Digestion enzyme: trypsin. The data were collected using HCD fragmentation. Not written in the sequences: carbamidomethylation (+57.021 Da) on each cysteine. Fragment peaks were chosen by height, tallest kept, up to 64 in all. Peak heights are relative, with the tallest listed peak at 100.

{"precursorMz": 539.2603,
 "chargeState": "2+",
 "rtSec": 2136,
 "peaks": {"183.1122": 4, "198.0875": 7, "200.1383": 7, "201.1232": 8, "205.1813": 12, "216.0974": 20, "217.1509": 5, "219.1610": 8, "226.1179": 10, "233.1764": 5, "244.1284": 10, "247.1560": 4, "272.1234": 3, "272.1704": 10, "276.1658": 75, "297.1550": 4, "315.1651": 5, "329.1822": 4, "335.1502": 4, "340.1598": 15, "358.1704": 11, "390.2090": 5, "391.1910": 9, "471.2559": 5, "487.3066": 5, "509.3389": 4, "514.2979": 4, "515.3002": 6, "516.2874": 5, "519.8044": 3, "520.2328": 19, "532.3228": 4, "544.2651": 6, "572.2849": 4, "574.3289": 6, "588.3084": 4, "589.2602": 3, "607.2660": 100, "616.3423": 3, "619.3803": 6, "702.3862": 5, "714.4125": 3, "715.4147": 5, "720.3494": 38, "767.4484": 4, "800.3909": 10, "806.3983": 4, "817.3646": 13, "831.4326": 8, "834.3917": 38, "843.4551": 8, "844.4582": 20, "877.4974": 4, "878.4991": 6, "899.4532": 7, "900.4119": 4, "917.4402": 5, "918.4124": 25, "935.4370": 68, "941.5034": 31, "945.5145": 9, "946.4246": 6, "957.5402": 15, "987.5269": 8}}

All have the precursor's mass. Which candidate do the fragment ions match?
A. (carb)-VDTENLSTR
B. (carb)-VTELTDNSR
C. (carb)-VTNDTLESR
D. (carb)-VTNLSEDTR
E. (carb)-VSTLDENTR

Best fit: D
Count of matched b and y ions: 2 for A, 3 for B, 6 for C, 10 for D and 3 for E.

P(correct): 99%
Fragment ions: int LS-H2O 183.1122, int TN-H2O 198.0875, int LS 201.1232, int TN 216.0974, b2-H2O 226.1179, b2 244.1284, y2 276.1658, int NLS-H2O 297.1550, int NLS 315.1651, int TNL 329.1822, b3-H2O 340.1598, b3 358.1704, y3 391.1910, b4 471.2559, y4 520.2328, y5-H2O 589.2602, y5 607.2660, y6 720.3494, y7-NH3 817.3646, y7 834.3917, y8-NH3 918.4124, y8 935.4370